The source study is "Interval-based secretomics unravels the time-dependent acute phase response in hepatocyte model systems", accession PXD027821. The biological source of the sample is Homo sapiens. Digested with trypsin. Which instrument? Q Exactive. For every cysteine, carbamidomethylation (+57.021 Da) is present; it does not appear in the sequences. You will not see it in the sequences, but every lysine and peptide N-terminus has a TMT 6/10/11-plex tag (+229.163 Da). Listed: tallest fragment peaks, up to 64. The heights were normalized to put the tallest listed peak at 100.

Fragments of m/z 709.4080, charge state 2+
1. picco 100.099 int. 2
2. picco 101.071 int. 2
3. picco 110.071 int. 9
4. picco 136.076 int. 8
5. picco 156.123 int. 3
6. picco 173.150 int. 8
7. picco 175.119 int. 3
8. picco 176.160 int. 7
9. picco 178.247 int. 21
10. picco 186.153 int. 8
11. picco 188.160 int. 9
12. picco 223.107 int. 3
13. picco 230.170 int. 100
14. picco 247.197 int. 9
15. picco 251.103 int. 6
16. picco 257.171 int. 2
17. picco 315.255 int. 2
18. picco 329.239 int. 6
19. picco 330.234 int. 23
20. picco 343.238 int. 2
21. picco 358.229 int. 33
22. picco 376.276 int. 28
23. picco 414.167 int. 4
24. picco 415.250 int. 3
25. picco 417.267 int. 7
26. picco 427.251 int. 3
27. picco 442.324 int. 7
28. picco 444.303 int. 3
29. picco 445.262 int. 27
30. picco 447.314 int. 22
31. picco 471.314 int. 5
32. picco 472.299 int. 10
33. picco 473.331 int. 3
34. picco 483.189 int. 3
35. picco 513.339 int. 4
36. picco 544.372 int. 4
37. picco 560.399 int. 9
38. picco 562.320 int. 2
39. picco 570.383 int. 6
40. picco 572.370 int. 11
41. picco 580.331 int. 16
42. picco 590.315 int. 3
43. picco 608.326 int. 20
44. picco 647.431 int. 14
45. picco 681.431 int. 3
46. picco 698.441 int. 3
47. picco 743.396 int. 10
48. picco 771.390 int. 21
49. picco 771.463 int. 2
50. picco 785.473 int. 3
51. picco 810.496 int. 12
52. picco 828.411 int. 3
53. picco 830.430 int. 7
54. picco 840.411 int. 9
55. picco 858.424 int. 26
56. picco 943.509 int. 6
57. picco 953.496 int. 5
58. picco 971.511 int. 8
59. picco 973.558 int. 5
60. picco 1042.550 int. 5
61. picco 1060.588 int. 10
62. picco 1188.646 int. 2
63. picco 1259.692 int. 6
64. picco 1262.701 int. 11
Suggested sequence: QSYYSIAK, 99%
Modified residues: only the fixed ones; Mass error: -0.3 ppm; Intensity explained: 71%; Bonds covered: 7 of 7; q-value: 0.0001; Protein: Cullin-associated NEDD8-dissociated protein 1 (CAND1, Q86VP6); Observed mass: 1416.801 Da
Peak assignments: 101.07 Q immonium, 136.08 Y immonium, 223.11 internal-SY-CO, 230.17 intact tag, 251.10 internal-SY, 330.23 a1, 358.23 b1, 376.28 y1, 414.17 internal-SYY, 417.27 a2, 427.25 b2-H2O, 445.26 b2, 447.31 y2, 560.40 y3, 580.33 a3, 590.32 b3-H2O, 608.33 b3, 647.43 y4, 743.40 a4, 771.39 b4, 810.50 y5, 830.43 a5, 840.41 b5-H2O, 858.42 b5, 943.51 a6, 953.50 b6-H2O, 971.51 b6, 973.56 y6, 1042.55 b7, 1060.59 y7